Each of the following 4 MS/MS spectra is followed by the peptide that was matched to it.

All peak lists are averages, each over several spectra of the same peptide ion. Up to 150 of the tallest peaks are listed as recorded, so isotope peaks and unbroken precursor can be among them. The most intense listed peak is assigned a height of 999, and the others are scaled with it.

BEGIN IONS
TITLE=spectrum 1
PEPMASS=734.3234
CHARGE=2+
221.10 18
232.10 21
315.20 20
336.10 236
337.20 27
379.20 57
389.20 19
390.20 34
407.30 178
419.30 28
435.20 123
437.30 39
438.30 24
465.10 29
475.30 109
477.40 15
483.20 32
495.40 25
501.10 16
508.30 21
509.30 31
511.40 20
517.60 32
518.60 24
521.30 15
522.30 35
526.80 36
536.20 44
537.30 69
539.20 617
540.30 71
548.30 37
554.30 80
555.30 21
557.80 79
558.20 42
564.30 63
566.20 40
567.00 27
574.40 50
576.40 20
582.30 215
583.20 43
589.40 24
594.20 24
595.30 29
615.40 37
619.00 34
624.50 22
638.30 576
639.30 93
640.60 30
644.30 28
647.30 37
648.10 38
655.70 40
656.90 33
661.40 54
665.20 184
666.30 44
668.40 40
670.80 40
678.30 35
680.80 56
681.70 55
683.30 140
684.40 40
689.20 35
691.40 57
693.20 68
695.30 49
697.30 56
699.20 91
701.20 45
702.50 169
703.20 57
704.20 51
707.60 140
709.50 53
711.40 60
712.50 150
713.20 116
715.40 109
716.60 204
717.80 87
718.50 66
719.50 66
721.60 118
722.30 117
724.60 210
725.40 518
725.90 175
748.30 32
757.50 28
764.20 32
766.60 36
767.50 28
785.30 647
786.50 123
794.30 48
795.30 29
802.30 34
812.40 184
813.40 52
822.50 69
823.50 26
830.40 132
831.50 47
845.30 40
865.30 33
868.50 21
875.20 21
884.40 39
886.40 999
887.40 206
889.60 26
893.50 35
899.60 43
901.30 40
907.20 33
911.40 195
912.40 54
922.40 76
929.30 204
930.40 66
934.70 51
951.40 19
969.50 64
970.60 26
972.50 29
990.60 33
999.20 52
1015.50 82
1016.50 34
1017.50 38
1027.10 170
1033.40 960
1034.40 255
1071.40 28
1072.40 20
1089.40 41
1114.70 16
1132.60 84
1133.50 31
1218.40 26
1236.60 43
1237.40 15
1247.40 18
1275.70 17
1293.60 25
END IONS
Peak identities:
232.10: y2
379.20: y3
539.20: y4
638.30: y5
785.30: y6
886.40: y7
1033.40: y8
1132.60: y9
221.10: b2
336.10: b3
435.20: b4
582.30: b5
683.30: b6
830.40: b7
929.30: b8
1089.40: b9
1236.60: b10
1293.60: b11
1015.50: y8-H2O
564.30: b5-H2O
665.20: b6-H2O
812.40: b7-H2O
911.40: b8-H2O
554.30: a5
725.40: precursor-H2O(2+)
540.30: y4 M+1
583.20: b5 M+1
639.30: y5 M+1
666.30: b6-H2O M+1
684.40: b6 M+1
813.40: b7-H2O M+1
831.50: b7 M+1
887.40: y7 M+1
912.40: b8-H2O M+1
930.40: b8 M+1
1034.40: y8 M+1
1133.50: y9 M+1
1237.40: b10 M+1
Hits:
1) YGDVFTFVC[+57.0215]M[+15.9949]GR (confidence 0.99)
Mods: carbamidomethylation on C9 and oxidation on M10
Formula: C65H94N16O19S2
Calculated monoisotopic mass: 1466.6323 Da
Share of listed intensity explained: 56%
Protein: Lanosterol 14-alpha demethylase erg11 (erg11, Q09736)

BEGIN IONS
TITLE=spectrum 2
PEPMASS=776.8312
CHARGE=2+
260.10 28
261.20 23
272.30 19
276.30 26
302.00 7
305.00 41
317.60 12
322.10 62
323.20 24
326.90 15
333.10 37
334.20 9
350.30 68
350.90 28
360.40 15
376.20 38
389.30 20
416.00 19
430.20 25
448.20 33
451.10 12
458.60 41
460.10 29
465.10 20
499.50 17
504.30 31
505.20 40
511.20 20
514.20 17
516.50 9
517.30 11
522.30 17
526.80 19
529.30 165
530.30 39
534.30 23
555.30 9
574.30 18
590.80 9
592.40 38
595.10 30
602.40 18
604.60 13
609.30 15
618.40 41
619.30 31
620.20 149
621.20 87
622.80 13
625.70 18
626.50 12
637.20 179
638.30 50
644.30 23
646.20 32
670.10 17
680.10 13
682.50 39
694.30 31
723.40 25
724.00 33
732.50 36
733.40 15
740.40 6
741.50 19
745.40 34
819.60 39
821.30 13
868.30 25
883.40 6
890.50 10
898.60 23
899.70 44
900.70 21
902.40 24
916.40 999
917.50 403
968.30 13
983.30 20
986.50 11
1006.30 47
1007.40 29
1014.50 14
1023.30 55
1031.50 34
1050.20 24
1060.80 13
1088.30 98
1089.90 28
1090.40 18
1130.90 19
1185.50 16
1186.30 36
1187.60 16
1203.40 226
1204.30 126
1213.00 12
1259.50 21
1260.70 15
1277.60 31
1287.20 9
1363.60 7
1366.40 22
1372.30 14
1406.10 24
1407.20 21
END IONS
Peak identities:
276.30: y2
618.40: y5
732.50: y6
916.40: y8
1088.30: y10
1203.40: y11
350.30: b2
465.10: b3
637.20: b5
1277.60: b11
620.20: b5-NH3
1259.50: b11-H2O
322.10: a2
638.30: b5 M+1
733.40: y6 M+1
917.50: y8 M+1
1204.30: y11 M+1
1260.70: b11-H2O M+1
Hits:
1) WYDGDPSNNDIEK (confidence 0.99)
Mods: none
Formula: C67H93N17O26
Calculated monoisotopic mass: 1551.6478 Da
Share of listed intensity explained: 54%
Protein: Cell wall alpha-1,3-glucan synthase ags1 (ags1, Q9USK8)

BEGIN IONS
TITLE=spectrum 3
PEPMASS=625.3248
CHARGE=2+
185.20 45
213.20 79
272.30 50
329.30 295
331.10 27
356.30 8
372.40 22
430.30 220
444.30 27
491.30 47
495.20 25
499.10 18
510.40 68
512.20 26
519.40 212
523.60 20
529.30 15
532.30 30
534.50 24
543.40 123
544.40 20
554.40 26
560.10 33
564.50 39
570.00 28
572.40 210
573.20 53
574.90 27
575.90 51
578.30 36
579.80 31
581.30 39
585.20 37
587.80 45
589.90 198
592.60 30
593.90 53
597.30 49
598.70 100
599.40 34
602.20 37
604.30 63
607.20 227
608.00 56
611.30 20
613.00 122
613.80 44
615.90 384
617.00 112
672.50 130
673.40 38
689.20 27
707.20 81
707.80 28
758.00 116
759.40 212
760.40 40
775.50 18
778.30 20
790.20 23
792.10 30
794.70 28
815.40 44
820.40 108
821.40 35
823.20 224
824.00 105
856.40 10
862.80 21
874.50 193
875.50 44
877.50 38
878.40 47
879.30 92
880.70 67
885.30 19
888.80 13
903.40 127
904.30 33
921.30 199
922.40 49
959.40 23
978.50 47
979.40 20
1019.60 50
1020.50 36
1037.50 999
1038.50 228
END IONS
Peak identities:
329.30: y3
430.30: y4
543.40: y5
672.50: y6
759.40: y7
874.50: y8
1037.50: y9
519.40: y9(2+)
213.20: b2
491.30: b4
578.30: b5
820.40: b7
978.50: b9
1019.60: y9-H2O
903.40: b8-H2O
185.20: a2
615.90: precursor-H2O(2+)
544.40: y5 M+1
673.40: y6 M+1
760.40: y7 M+1
821.40: b7 M+1
875.50: y8 M+1
904.30: b8-H2O M+1
979.40: b9 M+1
1038.50: y9 M+1
Hits:
1) VIYDSEITGPR (confidence 0.99)
Mods: none
Formula: C55H88N14O19
Calculated monoisotopic mass: 1248.6350 Da
Share of listed intensity explained: 52%
Protein: Copper-transporting ATPase ccc2 (ccc2, O59666)

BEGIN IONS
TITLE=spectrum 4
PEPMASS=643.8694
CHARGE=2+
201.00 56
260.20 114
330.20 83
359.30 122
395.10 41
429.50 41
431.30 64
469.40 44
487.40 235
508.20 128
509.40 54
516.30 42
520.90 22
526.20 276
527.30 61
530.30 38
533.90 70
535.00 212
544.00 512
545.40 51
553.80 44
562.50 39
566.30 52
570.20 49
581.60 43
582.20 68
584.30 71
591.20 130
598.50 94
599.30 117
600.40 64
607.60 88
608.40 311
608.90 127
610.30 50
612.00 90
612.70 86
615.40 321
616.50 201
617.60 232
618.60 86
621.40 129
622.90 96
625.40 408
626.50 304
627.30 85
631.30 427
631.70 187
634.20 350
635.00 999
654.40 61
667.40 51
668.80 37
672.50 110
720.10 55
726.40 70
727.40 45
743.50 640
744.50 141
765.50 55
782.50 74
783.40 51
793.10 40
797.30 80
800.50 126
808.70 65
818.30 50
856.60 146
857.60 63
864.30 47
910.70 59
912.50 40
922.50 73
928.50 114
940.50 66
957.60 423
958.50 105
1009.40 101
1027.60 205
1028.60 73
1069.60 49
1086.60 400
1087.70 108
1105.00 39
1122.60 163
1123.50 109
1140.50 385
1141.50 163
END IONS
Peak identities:
260.20: y2
359.30: y3
487.40: y4
615.40: y5
743.50: y6
856.60: y7
957.60: y8
1086.60: y9
544.00: y9(2+)
201.00: b2
330.20: b3
431.30: b4
672.50: b6
800.50: b7
928.50: b8
1027.60: b9
469.40: y4-H2O
726.40: y6-NH3
940.50: y8-NH3
1069.60: y9-NH3
535.00: y9-H2O(2+)
654.40: b6-H2O
782.50: b7-H2O
1122.60: b10-H2O
516.30: a5
635.00: precursor-H2O(2+)
744.50: y6 M+1
857.60: y7 M+1
958.50: y8 M+1
1028.60: b9 M+1
1087.70: y9 M+1
1123.50: b10-H2O M+1
Hits:
1) TVETLQQQVIK (confidence 0.99)
Mods: none
Formula: C56H99N15O19
Calculated monoisotopic mass: 1285.7242 Da
Share of listed intensity explained: 49%
Protein: Chromatin-remodeling ATPase INO80 (ino80, O14148)

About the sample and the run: The sample under study is from Schizosaccharomyces pombe. The fragments were produced by CID. Fragment m/z values are accurate only to about 0.5.